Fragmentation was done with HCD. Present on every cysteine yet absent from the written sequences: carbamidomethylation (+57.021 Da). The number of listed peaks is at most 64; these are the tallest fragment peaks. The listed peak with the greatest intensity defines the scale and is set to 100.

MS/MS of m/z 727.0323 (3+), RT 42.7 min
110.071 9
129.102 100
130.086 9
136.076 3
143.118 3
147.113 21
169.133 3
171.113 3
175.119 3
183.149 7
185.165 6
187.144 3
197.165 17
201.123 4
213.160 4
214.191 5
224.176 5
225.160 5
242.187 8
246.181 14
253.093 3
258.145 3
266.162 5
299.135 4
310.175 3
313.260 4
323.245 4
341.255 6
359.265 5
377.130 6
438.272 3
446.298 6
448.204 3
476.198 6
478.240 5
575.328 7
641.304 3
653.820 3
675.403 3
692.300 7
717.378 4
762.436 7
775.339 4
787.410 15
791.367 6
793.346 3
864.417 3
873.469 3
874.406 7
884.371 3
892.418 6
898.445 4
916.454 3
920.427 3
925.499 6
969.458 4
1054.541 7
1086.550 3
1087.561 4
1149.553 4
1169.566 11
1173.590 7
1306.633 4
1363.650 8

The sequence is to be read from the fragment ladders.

The precursor ion at m/z 727.0323 carries charge 3+, so its neutral mass is 2178.075 Da.

y-ion series, C-terminus onward, starting at 19.018 (water plus a proton):
y1 147.113: +128.095 = K
y2 246.181: +99.068 = V
y3 359.265: +113.084 = L/I
y4 446.298: +87.033 = S
y6 675.403: +229.105 = a gap that may be Q + T (this step gives no order)
y7 762.436: +87.033 = S
y8 925.499: +163.063 = Y
y9 1054.541: +129.042 = E
y10 1169.566: +115.025 = D
y11 1306.633: +137.067 = H
y12 1363.650: +57.017 = G
MH+ - last y ion: 815.43 = residues left unassigned

b fragments, read from the N-terminus, starting with one proton (1.007):
b2 242.187: +241.180 = a gap that may be K + L/I (this step gives no order)
b3 341.255: +99.068 = V
b? 717.378: +376.123 = residues left unassigned
b? 873.469: +156.091 = a gap that may be R, or G + V (this step gives no order)

Across the two ladders, b 717.378 to the complement of y 1363.650: 99.06 = V

These singly charged ions give only part of the sequence: (241.180 Da)V(376.123 Da)VGHDEYS(229.105 Da)SLVK. Read L as L or I.

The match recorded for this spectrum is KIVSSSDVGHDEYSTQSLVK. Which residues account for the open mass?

The gap of 241.180 is KI, calculated 241.179.
The gap of 376.123 is SSSD, calculated 376.123.
The gap of 229.105 is TQ, calculated 229.106.
The peptide's calculated mass is 2178.080 Da.

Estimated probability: 99%
Peaks accounted for:
129.10: y1-H2O
147.11: y1
246.18: y2
1169.57: y10
130.09: y1-NH3
110.07: imm(H)
1363.65: y12
242.19: b2
762.44: y7
1054.54: y9
341.26: b3
446.30: y4
925.50: y8
377.13: internal SSSD
359.27: y3
214.19: a2
224.18: b2-H2O
225.16: b2-NH3
717.38: b7
969.46: y18++
323.25: b3-H2O
313.26: a3
1306.63: y11
136.08: imm(Y)
653.82: y11++
873.47: b9
675.40: y6